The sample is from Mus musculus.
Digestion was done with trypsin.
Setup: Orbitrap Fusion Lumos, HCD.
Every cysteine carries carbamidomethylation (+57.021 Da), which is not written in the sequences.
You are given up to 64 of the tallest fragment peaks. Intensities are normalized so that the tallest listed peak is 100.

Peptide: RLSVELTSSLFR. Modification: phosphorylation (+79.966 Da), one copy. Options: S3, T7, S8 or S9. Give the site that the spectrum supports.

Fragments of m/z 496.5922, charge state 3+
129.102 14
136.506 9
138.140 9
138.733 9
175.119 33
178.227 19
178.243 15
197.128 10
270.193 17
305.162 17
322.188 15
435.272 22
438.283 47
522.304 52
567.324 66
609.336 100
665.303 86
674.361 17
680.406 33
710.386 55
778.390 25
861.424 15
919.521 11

The ions b5 at 665.303, y6 at 710.386 and b6 at 778.390 fit S3 and not T7. Localization to S3 is in line with y5 at 609.336, b5 at 665.303 and y6 at 710.386; localization to S8 is not. Judged by y5 at 609.336, b5 at 665.303 and y6 at 710.386, the fit is to S3 and not to S9. The modification sits at S3, so the peptide is RLS(ph)VELTSSLFR.

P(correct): 99%
Assignments: 175.119 y1; 270.193 b2; 305.162 y2-NH3; 322.188 y2; 435.272 y3; 438.283 b4-H3PO4; 522.304 y4; 567.324 b5-H3PO4; 609.336 y5; 665.303 b5; 680.406 b6-H3PO4; 710.386 y6; 778.390 b6; 861.424 b7-H2O